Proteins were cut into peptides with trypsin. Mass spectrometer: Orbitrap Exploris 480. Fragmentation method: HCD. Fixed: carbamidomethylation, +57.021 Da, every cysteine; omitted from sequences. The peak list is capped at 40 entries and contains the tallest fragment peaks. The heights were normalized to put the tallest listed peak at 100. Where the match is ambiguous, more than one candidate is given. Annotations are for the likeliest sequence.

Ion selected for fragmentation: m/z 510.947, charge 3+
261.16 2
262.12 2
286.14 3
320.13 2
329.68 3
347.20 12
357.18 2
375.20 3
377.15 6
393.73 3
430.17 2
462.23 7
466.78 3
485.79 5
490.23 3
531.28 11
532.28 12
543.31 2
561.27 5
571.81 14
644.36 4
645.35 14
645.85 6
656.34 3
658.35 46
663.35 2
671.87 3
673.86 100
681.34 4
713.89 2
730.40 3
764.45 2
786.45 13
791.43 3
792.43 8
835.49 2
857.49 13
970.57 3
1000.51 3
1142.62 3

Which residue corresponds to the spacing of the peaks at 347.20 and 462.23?
A gap of 115.03 fits aspartate (D), residue mass 115.03.

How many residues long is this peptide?
It contains 15 residues.

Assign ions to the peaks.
[(347.20, "y3"), (462.23, "y4"), (658.35, "y6"), (329.68, "y6^2"), (786.45, "y7"), (393.73, "y7^2"), (857.49, "y8"), (970.57, "y9"), (485.79, "y9^2"), (1142.62, "y11"), (571.81, "y11^2"), (645.35, "y12^2"), (673.86, "y13^2"), (730.40, "y14^2"), (561.27, "b6"), (656.34, "b7-18"), (262.12, "internal GFG"), (286.14, "internal GDL"), (320.13, "internal FGD"), (357.18, "internal GDLA"), (377.15, "internal GFGD")]

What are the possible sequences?
AIGFGDLAKPVDATR
Conf.: 99%
Other contenders: none
Likely interfering peptide: GGLFIPDTAK, charge 2, m/z 509.78; its peaks: b4 375.20, y5 531.28, y6 644.36, y7 791.43